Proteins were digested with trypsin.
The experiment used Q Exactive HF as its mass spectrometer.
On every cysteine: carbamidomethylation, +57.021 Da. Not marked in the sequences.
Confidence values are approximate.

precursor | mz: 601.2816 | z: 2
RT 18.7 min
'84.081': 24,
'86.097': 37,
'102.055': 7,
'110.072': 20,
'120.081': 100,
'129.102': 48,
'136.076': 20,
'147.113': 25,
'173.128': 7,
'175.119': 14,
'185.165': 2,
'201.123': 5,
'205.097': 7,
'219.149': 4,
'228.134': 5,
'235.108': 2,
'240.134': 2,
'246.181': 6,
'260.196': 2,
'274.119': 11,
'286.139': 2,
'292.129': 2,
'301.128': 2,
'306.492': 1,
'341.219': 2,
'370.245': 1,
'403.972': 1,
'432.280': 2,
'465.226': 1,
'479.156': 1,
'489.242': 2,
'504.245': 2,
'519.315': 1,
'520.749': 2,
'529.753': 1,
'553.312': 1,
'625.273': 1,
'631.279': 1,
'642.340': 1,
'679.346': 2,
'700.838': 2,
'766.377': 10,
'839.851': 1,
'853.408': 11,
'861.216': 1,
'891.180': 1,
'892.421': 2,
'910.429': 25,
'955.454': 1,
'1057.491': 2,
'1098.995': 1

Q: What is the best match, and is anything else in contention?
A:
* GSFGSSCSSVVK (near certain, 99%)

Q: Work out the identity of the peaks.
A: imm(K-NH3) (84.08), imm(F) (120.08), y(1)-H2O (129.10), y(1) (147.11), internal FG (205.10), internal SF (235.11), y(2) (246.18), b(3)-H2O (274.12), b(3) (292.13), y(4) (432.28), y(5) (519.32), y(6) (679.35), y(7) (766.38), y(8) (853.41), y(9)-H2O (892.42), y(9) (910.43), y(10) (1057.49)

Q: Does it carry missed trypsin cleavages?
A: None were missed.

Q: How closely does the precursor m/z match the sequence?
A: Referenced to the computed m/z of 601.2795, the error is +3.5 ppm.